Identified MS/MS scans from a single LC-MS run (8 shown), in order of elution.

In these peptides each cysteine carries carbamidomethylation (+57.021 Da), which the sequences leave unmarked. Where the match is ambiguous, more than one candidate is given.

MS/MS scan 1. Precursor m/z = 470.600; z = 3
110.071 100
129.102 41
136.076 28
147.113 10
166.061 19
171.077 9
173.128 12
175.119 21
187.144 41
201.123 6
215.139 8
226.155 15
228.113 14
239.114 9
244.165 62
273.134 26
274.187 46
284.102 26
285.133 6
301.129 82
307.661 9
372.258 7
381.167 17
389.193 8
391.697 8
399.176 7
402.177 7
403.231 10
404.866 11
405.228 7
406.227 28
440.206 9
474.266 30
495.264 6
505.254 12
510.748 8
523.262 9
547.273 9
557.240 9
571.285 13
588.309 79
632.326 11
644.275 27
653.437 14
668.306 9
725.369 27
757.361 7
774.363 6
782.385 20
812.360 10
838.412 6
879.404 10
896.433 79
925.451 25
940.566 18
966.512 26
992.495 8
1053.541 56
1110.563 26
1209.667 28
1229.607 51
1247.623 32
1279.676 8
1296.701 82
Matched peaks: 129.102 y1-H2O; 147.113 y1; 173.128 a2; 201.123 b2; 226.155 y2-H2O; 244.165 y2; 372.258 y3; 653.437 y6; 757.361 b7; 925.451 b9; 1209.667 y11; 1279.676 y12-NH3; 1296.701 y12
Candidates, best first:
1. LSGNNRDPALKPK	0.99
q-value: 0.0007

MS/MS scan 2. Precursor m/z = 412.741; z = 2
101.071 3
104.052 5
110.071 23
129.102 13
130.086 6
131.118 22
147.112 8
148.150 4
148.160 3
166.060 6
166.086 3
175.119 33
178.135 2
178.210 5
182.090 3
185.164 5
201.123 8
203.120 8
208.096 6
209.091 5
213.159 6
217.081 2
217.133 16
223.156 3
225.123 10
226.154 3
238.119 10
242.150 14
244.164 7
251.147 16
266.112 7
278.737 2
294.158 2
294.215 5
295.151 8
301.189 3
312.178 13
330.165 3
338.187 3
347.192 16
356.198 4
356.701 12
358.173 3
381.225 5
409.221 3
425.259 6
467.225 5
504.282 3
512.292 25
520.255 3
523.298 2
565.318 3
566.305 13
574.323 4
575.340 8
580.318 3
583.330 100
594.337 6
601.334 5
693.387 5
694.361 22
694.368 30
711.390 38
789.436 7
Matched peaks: 101.071 immonium Q; 110.071 immonium H; 175.119 y1; 201.123 int. SL; 223.156 int. LH-CO; 225.123 b2-NH3; 242.150 b2; 251.147 int. LH; 295.151 y2-NH3; 312.178 y2; 347.192 y6-H2O^2; 356.198 y6^2; 409.221 int. ASLH; 425.259 y3; 512.292 y4; 565.318 y5-H2O; 566.305 y5-NH3; 583.330 y5; 694.361 y6-NH3; 711.390 y6
Candidates, best first:
1. IQASLHR	0.99
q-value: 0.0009

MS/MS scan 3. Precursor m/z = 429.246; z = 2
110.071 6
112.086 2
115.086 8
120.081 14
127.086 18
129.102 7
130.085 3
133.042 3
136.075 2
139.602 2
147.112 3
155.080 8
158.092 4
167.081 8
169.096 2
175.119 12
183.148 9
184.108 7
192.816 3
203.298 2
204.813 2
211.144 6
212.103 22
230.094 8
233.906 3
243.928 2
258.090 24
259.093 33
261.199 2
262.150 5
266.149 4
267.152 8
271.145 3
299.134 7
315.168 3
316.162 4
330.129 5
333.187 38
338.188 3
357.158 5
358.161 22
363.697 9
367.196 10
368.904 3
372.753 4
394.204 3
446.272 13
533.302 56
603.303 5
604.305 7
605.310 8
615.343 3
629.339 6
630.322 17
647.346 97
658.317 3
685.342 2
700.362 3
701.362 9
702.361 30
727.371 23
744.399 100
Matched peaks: 112.086 immonium R-NH3; 158.092 y1-NH3; 175.119 y1; 183.148 a2; 184.108 int. PN-CO; 211.144 b2; 212.103 int. PN; 262.150 y2; 267.152 y5^2; 299.134 int. PNS; 315.168 y6-H2O^2; 316.162 y3-NH3; 333.187 y3; 363.697 y7-H2O^2; 394.204 b4-H2O; 446.272 y4; 533.302 y5; 629.339 y6-H2O; 630.322 y6-NH3; 647.346 y6; 727.371 y7-NH3; 744.399 y7
Candidates, best first:
1. LPNSIASR	0.99
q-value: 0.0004

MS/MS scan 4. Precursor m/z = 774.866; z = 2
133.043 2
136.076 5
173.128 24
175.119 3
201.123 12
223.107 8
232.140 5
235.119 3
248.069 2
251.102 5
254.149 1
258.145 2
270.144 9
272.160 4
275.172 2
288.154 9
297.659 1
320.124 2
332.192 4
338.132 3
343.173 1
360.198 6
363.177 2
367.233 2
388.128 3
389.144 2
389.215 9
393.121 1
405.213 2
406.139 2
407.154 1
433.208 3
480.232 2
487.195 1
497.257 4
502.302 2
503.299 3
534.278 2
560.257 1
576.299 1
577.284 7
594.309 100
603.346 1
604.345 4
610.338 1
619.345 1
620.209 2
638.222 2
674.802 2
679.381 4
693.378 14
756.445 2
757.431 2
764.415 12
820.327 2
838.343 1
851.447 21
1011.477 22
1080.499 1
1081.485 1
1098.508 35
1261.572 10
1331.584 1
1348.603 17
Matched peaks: 133.043 immonium C(cam); 136.076 immonium Y; 173.128 a2; 175.119 y1; 201.123 b2; 223.107 int. SY-CO; 232.140 y2; 235.119 int. PH; 248.069 int. SC; 251.102 int. SY; 258.145 int. SAV; 270.144 b3-H2O; 288.154 b3; 320.124 int. SYS-H2O; 338.132 int. SYS; 343.173 y3-NH3; 360.198 y3; 363.177 int. PHQ; 406.139 int. SCSA; 433.208 b4-H2O; 480.232 y4-NH3; 497.257 y4; 577.284 y5-NH3; 594.309 y5; 674.802 y12^2; 693.378 y6; 764.415 y7; 838.343 b8-H2O; 851.447 y8; 1011.477 y9; 1080.499 y10-H2O; 1081.485 y10-NH3; 1098.508 y10; 1261.572 y11; 1331.584 y12-NH3; 1348.603 y12
Candidates, best first:
1. SISYSCSAVPHQGR	0.99
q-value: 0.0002

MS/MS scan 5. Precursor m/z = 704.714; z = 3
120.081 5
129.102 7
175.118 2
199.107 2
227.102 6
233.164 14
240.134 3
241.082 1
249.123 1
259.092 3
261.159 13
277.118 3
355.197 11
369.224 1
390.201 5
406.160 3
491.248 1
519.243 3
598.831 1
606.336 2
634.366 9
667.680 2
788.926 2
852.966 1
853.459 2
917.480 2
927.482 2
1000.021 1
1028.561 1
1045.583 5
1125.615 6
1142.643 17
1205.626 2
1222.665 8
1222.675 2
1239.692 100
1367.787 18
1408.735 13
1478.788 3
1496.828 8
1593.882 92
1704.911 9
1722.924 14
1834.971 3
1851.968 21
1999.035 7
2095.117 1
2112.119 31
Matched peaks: 120.081 immonium F; 175.118 y1; 199.107 int. PT; 227.102 int. EP; 233.164 a2; 241.082 int. EE-H2O; 249.123 int. FE-CO; 259.092 int. EE; 261.159 b2; 277.118 int. FE; 355.197 int. PEK; 369.224 y3; 390.201 b3; 406.160 int. FEE; 491.248 a4; 519.243 b4; 606.336 int. PPPTGR; 634.366 y6; 788.926 y15-NH3^2; 852.966 y16-H2O^2; 853.459 y16-NH3^2; 917.480 y17-H2O^2; 1000.021 y18^2; 1028.561 y10-NH3; 1045.583 y10; 1125.615 y11-NH3; 1142.643 y11; 1222.665 y12-NH3; 1239.692 y12; 1367.787 y13; 1496.828 y14; 1593.882 y15; 1704.911 y16-H2O; 1722.924 y16; 1851.968 y17; 1999.035 y18; 2112.119 precursor
Candidates, best first:
1. LFEEPEKPPPTGRPPAPPR	0.99
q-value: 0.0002

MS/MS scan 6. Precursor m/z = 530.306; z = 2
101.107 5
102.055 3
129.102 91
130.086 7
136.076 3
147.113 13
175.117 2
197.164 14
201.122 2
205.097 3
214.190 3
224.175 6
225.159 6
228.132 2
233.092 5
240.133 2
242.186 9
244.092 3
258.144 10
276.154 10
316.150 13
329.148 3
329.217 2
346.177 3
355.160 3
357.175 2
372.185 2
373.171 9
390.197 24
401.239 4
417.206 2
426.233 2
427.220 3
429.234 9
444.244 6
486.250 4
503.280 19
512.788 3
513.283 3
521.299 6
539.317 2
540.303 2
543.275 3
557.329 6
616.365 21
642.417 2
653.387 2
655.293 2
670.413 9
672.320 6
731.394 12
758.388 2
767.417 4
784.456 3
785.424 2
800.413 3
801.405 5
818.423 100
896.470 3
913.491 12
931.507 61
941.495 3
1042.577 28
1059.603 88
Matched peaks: 101.107 a1; 102.055 immonium E; 129.102 y1-H2O; 130.086 y1-NH3; 147.113 y1; 201.122 int. LS; 214.190 a2; 224.175 b2-H2O; 225.159 b2-NH3; 228.132 int. LN; 242.186 b2; 244.092 int. NE; 258.144 y2-H2O; 276.154 y2; 316.150 int. LSD; 329.217 b3; 357.175 int. LNE; 372.185 y3-H2O; 373.171 y3-NH3; 390.197 y3; 426.233 b4-H2O; 427.220 b4-NH3; 429.234 int. LSDI; 444.244 b4; 486.250 y4-NH3; 503.280 y4; 521.299 precursor-H2O^2; 539.317 b5-H2O; 540.303 b5-NH3; 557.329 b5; 616.365 y5; 642.417 a6; 653.387 b6-NH3; 670.413 b6; 731.394 y6; 784.456 b7; 800.413 y7-H2O; 818.423 y7; 896.470 b8-NH3; 913.491 b8; 931.507 y8; 1059.603 precursor
Candidates, best first:
1. KLSDILNEK	0.99
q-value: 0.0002

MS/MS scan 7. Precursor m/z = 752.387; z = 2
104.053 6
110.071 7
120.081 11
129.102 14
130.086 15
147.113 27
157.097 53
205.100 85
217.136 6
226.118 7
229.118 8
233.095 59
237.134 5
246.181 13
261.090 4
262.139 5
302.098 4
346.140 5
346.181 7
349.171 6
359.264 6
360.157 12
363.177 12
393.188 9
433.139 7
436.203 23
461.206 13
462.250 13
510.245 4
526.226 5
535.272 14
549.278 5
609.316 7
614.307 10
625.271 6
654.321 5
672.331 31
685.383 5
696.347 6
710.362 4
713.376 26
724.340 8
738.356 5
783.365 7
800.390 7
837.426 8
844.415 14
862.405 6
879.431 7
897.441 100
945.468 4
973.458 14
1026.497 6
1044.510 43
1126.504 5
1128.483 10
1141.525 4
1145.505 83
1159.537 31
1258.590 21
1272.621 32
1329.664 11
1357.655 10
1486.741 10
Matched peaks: 104.053 immonium M; 129.102 y1-H2O; 130.086 y1-NH3; 147.113 y1; 237.134 b2-NH3; 246.181 y2; 302.098 int. EGD; 359.264 y3; 360.157 int. VME; 433.139 int. MEGD; 614.307 b6; 685.383 a7; 696.347 b7-NH3; 713.376 b7; 844.415 b8; 945.468 a9; 973.458 b9; 1128.483 b11-NH3; 1145.505 b11; 1258.590 b12; 1329.664 y13-H2O; 1357.655 b13
Candidates, best first:
1. RPASMAVMEGDLVK	0.99
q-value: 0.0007
Likely co-fragmented peptide: TMLDFPQHVSSDK [z=2] - 233.095 b2; 262.139 y2; 346.181 b3; 349.171 y3; 436.203 y4; 461.206 b4; 535.272 y5; 672.331 y6; 800.390 y7; 897.441 y8; 1044.510 y9; 1159.537 y10; 1272.621 y11

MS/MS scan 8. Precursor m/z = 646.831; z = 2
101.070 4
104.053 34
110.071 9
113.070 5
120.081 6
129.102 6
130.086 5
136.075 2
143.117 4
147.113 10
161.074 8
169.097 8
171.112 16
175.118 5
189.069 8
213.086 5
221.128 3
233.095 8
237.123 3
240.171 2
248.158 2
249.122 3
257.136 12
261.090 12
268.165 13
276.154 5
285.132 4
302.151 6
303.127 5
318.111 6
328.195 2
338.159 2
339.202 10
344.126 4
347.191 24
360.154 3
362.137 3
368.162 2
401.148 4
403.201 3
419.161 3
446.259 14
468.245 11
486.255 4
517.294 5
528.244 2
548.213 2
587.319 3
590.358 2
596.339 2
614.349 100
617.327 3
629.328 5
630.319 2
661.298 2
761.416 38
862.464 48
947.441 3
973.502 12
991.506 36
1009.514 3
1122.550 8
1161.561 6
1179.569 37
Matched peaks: 104.053 immonium M; 120.081 immonium F; 129.102 y1-H2O; 130.086 y1-NH3; 143.117 a2; 147.113 y1; 161.074 int. GM-CO; 169.097 int. PA; 171.112 b2; 189.069 int. GM; 221.128 int. TF-CO; 233.095 int. ME-CO; 249.122 int. TF; 261.090 int. ME; 268.165 int. PAV; 276.154 y2; 302.151 b3; 318.111 int. GME; 339.202 int. PAVA; 344.126 int. MET-H2O; 347.191 y3; 362.137 int. MET; 419.161 int. GMET; 446.259 y4; 468.245 int. PAVAE; 517.294 y5; 596.339 y6-H2O; 614.349 y6; 661.298 b6-H2O; 761.416 y7; 862.464 y8; 973.502 y9-H2O; 991.506 y9; 1122.550 y10; 1161.561 y11-H2O; 1179.569 y11
Candidates, best first:
1. IGMETFPAVAEK	0.99
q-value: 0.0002

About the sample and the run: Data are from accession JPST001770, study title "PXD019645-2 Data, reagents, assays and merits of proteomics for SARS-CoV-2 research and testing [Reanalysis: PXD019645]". Cleaved with trypsin. The instrument in this experiment was Orbitrap Fusion Lumos.